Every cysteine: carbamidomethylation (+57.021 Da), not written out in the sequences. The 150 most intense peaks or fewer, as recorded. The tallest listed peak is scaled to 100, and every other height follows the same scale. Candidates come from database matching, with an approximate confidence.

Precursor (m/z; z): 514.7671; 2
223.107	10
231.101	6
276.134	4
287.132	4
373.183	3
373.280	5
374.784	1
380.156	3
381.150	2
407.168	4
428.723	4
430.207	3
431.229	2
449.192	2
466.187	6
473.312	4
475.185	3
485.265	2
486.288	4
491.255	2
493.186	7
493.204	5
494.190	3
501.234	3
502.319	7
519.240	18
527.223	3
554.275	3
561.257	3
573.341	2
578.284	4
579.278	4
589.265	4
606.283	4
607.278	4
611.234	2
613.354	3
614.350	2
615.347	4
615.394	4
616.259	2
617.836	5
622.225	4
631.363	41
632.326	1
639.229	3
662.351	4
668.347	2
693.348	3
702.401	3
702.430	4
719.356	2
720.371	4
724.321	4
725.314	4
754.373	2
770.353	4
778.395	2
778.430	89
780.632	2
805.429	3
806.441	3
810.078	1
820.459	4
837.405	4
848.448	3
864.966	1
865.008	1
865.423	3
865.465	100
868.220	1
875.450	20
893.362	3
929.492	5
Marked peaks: 373.280 y3, 502.319 y4, 631.363 y5, 778.430 y6, 865.465 y7, 613.354 y5-H2O, 848.448 y7-NH3, 380.156 b3-H2O, 639.229 b5-NH3, 223.107 a2, 519.240 int. FQ[+0.9840]EL
Possible sequences:
1) YSFQ[+0.9840]ELIK, probability 99%
Mods: deamidation on Q4
Formula: C49H73N9O15
Calculated monoisotopic mass: 1027.5226 Da
Mass error: -2.9 ppm
Intensity explained: 57%
Bond coverage: 5 of 7
Observed mass: 1027.520 Da

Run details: The sample derives from Flavobacterium johnsoniae. Sample conditions: medium: CYE medium. Enzyme: trypsin. Analysis was carried out on timsTOF Pro.